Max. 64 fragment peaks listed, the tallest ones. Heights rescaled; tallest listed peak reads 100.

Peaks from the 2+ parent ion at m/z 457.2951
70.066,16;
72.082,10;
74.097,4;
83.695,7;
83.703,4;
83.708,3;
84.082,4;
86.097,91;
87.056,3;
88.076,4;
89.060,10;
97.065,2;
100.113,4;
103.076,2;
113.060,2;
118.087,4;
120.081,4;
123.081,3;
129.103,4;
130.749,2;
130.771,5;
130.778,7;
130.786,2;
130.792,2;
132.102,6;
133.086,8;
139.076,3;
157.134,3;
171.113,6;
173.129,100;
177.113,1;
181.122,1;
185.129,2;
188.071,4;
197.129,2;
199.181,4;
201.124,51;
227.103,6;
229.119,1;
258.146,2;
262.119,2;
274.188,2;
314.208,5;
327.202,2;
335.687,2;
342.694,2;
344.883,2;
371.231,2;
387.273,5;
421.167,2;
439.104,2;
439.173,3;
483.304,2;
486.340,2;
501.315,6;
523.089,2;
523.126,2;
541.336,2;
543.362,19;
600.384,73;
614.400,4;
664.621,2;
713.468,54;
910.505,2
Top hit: SLLGGVLRV, probability 99%
Modifications: none
Formula: C41H76N12O11
Monoisotopic mass: 912.5757 Da
Precursor mass error: -0.0 ppm
Bond coverage: 7 of 8
Protein: Dedicator of cytokinesis protein 8 (DOCK8, Q8NF50)
Residues: 1456-1464
Taxon: Homo sapiens
Neutral mass: 912.576 Da
Stretches of unproven order: S1-L2
Peak assignments: V immonium (72.082), L/I immonium (86.097), y1 (118.087), internal-LG (171.113), a2 (173.129), b2 (201.124), y2 (274.188), b3 (314.208), internal-LGGV (327.202), b4 (371.231), y3 (387.273), y4 (486.340), y5 (543.362), y6 (600.384), y7 (713.468)

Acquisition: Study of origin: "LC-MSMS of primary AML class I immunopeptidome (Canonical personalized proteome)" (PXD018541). Biological source: Homo sapiens. Experimental condition: material: leukemic blasts; clinical group: acute myeloid leukemia; extract: MHC class I peptides. No protease step here; the peptides were measured undigested. Data acquired on Q Exactive HF.